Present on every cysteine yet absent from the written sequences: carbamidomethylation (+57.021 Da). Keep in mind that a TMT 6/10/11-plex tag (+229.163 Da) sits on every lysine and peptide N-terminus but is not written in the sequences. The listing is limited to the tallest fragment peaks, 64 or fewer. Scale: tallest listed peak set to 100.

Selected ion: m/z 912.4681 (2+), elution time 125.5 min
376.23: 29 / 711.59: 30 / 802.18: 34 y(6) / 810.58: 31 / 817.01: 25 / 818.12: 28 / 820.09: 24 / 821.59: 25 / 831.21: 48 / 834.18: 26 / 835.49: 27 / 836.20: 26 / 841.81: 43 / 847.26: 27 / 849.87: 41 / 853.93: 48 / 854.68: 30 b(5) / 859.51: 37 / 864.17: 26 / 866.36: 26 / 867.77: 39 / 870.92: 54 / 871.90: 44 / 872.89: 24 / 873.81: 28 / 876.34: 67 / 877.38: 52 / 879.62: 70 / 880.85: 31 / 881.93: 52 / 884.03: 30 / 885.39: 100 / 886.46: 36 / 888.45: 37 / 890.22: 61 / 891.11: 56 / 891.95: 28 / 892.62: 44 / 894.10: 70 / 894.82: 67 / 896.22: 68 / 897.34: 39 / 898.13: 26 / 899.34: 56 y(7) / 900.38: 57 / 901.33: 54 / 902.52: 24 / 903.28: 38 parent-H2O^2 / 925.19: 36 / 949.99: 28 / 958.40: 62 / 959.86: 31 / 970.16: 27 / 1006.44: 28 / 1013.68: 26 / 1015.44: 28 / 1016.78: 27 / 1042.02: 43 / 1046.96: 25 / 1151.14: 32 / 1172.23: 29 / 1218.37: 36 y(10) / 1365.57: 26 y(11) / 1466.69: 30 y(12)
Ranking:
  QTFTFAPESWPQR (fairly high)
Modified residues: only the fixed ones
Calculated mass: 1822.9205 Da
Precursor mass error: +0.6 ppm
Matched intensity: 10%
Cleavages seen: 6 of 12
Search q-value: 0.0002
Protein match: Reticulon-3 (RTN3, O95197)
Residues: 776-788
Protein's organism: Homo sapiens
Precursor neutral mass: 1822.922 Da
Order not shown by the fragments: T4-F5, E8-R13

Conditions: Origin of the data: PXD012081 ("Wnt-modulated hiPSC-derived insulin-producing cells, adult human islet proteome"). The analysed material came from Homo sapiens. Experimental condition: run type: fraction series; material: hiPSC-derived pancreatic endocrine cells and adult pancreatic islets (mixed in TMT pool); extract: basic pH reversed-phase peptide fraction. Digested with trypsin. Spectra were acquired by CID fragmentation; the instrument was Orbitrap Fusion. Fragment tolerance: 0.5 m/z.